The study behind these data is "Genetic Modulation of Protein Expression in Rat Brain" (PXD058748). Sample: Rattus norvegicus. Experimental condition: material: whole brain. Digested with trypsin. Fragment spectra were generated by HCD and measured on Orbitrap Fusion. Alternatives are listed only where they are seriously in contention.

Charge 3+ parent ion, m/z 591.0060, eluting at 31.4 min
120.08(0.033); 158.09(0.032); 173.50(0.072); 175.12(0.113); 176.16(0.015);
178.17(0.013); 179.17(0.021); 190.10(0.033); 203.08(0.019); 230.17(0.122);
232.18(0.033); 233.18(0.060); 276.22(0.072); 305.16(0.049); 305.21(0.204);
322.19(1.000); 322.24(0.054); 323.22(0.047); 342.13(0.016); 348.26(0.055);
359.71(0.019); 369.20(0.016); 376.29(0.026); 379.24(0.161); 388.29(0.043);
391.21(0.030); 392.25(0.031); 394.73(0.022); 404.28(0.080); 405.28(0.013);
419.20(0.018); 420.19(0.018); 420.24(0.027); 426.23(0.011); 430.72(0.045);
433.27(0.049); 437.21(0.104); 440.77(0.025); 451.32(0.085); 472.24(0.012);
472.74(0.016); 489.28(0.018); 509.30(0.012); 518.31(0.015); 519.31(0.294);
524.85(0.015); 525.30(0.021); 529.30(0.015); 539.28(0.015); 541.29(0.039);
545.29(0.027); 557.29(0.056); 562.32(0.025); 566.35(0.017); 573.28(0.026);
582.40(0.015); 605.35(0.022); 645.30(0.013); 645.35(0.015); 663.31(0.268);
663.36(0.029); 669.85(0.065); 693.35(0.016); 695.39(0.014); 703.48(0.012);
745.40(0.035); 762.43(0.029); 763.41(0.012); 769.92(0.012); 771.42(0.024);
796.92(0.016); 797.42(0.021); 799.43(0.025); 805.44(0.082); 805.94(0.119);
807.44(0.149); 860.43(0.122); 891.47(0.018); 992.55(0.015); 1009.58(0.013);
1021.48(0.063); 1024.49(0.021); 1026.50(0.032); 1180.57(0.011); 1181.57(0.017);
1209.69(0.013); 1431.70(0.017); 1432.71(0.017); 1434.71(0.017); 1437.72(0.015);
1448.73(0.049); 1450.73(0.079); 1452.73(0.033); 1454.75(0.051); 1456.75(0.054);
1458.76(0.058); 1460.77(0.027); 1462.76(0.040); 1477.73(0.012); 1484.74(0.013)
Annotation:
- y1, 451.32
- y4^2+, 440.77
- y5, 1009.58
- y7, 1209.69
- y7^2+, 605.35
- b1, 433.27
- b2, 562.32
- b3, 663.36
- b4, 762.43
- b5, 891.47
- y3-17, 703.48
- y5-17, 992.55
- b2-17, 545.29
- b3-18, 645.35
- b4-17, 745.40
- a1, 405.28
- cleaved tag, 305.21
Top candidate: [+304.2071]-QETVEC[+57.0215]LRK[+304.2071] - very likely
Modified residues: a TMTpro tag on the N-terminus, carbamidomethylation on C6 and a TMTpro tag on K9 | Molecular formula: C63[13C]14H133N17[15N]4O23S | Precursor mass error: +0.4 ppm | From protein: Calcium/calmodulin-dependent protein kinase type II subunit gamma (Camk2g, P11730) | Position in protein: 285-293 | Protein's organism: Rattus norvegicus | Measured neutral mass: 1769.996 Da | Order not fixed by the main ion series: C6-R8